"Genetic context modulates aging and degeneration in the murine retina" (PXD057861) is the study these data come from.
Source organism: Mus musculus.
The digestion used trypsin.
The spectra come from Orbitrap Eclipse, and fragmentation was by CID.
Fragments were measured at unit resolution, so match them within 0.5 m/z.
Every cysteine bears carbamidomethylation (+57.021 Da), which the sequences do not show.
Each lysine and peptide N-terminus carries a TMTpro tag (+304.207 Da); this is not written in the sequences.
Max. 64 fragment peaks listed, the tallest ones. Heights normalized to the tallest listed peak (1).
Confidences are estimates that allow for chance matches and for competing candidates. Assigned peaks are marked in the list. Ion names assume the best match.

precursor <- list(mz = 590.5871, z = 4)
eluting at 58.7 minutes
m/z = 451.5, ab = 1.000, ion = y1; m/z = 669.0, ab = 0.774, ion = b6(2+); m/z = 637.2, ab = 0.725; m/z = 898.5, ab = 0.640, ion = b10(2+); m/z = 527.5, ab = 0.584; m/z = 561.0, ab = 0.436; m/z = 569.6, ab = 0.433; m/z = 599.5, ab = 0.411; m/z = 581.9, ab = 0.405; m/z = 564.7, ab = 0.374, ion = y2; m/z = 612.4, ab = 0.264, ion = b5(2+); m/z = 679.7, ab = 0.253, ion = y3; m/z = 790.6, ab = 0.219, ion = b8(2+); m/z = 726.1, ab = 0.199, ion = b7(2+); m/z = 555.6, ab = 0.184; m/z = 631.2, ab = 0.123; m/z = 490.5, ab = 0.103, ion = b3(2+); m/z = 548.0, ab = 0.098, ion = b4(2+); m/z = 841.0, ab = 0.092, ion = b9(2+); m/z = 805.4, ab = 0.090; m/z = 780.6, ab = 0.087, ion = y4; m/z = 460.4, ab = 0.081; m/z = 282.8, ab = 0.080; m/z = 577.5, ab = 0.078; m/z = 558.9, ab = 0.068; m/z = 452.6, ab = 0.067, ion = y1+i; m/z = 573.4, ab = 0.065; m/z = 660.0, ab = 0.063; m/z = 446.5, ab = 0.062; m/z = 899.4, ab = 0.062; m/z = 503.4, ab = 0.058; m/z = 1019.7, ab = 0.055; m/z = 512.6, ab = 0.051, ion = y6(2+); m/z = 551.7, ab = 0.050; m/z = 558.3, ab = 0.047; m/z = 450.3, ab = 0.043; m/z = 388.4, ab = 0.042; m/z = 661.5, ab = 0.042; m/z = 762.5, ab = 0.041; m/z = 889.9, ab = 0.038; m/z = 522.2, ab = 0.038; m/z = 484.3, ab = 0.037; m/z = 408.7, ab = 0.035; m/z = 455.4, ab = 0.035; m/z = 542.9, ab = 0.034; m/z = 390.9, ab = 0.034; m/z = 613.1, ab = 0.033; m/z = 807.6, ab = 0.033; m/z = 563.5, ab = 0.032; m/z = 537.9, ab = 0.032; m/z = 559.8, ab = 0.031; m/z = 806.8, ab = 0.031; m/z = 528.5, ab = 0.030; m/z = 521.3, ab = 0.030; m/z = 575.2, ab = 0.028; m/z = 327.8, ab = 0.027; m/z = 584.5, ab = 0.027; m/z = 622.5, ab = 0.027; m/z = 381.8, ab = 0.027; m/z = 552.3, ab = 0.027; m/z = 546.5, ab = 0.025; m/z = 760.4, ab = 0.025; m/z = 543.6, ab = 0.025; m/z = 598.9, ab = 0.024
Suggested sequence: NQKDEINETDLK (prob. 0.99)
Elemental formula: C83[13C]21H174N20[15N]6O34 | Mass error: -0.8 ppm | Bond coverage: 9 of 11 | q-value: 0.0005 | Observed mass: 2358.319 Da | Order not fixed by the main ion series: N1-K3